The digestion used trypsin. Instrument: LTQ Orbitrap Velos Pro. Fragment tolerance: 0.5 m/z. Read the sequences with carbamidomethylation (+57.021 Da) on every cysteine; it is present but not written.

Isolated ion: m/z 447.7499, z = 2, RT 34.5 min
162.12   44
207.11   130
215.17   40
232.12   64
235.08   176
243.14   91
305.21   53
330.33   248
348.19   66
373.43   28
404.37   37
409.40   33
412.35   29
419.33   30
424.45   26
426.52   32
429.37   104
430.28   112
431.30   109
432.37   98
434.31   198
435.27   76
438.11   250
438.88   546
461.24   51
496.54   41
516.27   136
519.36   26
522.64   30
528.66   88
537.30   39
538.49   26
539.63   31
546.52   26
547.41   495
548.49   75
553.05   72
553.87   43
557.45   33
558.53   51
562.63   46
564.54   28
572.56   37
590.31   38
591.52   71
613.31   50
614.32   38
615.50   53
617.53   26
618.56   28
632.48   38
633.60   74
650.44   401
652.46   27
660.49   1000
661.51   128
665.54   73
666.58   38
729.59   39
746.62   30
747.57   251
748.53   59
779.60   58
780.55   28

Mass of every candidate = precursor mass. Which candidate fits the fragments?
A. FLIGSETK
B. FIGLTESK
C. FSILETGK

C, which is FSILETGK.

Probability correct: 99%
Fragment assignments: a2 at 207.11, b2 at 235.08, y3 at 305.21, b3-H2O at 330.33, b3 at 348.19, y4 at 434.31, y4 13C at 435.27, prec-H2O²⁺ at 438.88, y5 at 547.41, y5 13C at 548.49, b5 at 590.31, y6 at 660.49, y6 13C at 661.51, y7-H2O at 729.59, y7 at 747.57